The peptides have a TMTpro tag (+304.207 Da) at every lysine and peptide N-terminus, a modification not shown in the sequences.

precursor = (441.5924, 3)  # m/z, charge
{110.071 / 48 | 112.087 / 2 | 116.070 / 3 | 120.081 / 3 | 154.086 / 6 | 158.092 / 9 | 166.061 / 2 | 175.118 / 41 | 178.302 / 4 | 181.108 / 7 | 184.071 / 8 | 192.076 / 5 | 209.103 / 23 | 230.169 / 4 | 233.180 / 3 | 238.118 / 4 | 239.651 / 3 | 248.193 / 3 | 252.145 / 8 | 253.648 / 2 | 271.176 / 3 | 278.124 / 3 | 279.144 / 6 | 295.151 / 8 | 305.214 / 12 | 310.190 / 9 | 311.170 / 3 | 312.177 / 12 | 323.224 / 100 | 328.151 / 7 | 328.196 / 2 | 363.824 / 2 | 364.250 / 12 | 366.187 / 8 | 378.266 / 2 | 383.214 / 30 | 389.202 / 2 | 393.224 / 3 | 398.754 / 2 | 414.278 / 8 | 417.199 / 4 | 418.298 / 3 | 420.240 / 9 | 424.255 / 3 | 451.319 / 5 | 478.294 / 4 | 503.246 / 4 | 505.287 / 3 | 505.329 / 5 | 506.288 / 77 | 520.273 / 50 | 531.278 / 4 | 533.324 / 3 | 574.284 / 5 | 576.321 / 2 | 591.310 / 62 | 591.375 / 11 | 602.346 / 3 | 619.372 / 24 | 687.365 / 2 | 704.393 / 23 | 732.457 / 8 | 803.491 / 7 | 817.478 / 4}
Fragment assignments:
ion	m/z
y1	175.118
y2	312.177
y3	383.214
y4	520.273
y5	591.310
y6	704.393
y7	817.478
b2	506.288
b3	619.372
b4	732.457
b5	803.491
y1-NH3	158.092
y2-NH3	295.151
y3-NH3	366.187
y4-NH3	503.246
y5-NH3	574.284
y6-NH3	687.365
b3-NH3	602.346
a2	478.294
a3	591.375
int(AH-CO)	181.108
int(AH)	209.103
int(IAHA)	393.224
int(AHAH)	417.199
Imm-H	110.071
Imm-R-NH3	112.087
intact tag	305.214
Rank 1: NSLIAHAHR [0.99]
Mods: only the fixed ones
Molecular formula: C51[13C]7H96N18[15N]2O15
Theoretical neutral mass: 1321.7540 Da
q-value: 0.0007
Source protein: MICOS complex subunit Mic60 (Immt, Q8CAQ8)
Residues: 401-409
Precursor neutral mass: 1321.755 Da
Termini: one end was not made by the enzyme
Residues the ladder does not order: N1-S2

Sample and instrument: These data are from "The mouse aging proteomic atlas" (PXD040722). Species sampled: Mus musculus. The sample: strain: C57BL/6J; genotype: wild type; mixed in run: ages 6, 15, 24 and 30 months. Enzymatic digestion was performed using trypsin. MS used: Orbitrap Fusion Lumos.